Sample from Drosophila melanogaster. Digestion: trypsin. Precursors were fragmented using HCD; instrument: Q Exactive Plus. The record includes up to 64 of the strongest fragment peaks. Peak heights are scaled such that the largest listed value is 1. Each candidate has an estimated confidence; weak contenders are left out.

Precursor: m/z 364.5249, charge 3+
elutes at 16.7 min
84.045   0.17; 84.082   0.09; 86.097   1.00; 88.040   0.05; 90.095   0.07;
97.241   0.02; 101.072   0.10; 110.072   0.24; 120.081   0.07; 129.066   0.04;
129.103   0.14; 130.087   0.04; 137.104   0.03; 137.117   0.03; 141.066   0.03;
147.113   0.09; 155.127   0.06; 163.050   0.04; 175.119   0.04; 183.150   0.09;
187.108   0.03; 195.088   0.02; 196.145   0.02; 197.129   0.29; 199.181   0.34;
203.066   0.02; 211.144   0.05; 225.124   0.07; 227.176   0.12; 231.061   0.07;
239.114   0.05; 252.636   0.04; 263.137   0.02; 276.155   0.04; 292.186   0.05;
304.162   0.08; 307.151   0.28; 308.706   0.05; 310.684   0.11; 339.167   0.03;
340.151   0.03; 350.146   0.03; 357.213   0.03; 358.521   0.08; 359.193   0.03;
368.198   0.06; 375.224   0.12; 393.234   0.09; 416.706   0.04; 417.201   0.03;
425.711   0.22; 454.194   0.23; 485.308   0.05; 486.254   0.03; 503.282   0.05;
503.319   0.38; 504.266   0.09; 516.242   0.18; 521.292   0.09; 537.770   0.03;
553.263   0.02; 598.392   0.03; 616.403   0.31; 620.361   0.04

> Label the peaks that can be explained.
y_1+ +K(+8) 155.127, y_2+ +H 292.186, y_3+ +T 393.234, y_4+ +Q 521.292, y_5+ +V 620.361, y_5++ 310.684, y_6++ +D 368.198, y_7++ +D 425.711, y_1-H2O+ 137.117, y_3-H2O+ 375.224, y_4-H2O+ 503.282, y_4-NH3+ 504.266, y_4-NH3++ 252.636, y_6-H2O++ 359.193, y_7-H2O++ 416.706, y_7-NH3++ 417.201, b_2-NH3+ 225.124, b_3-H2O+ 339.167, b_3-NH3+ 340.151, b_4-H2O+ 454.194, b_5-H2O+ 553.263, a_1+ 101.072, parent-H2O+++ 358.521, int(DD-CO) 203.066, int(DD) 231.061, int(TH) 239.114, imm. Q-NH3 84.045, imm. L/I 86.097, imm. D 88.040, imm. H 110.072

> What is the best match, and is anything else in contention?
QLDDVQTHK(+8), probability 0.99

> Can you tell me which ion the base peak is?
m/z 86.097 is labelled imm. L/I, which refers to the immonium ion of leucine or isoleucine.

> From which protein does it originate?
Eukaryotic translation initiation factor 5 (eIF5, Q9VXK6), residues 276 to 284.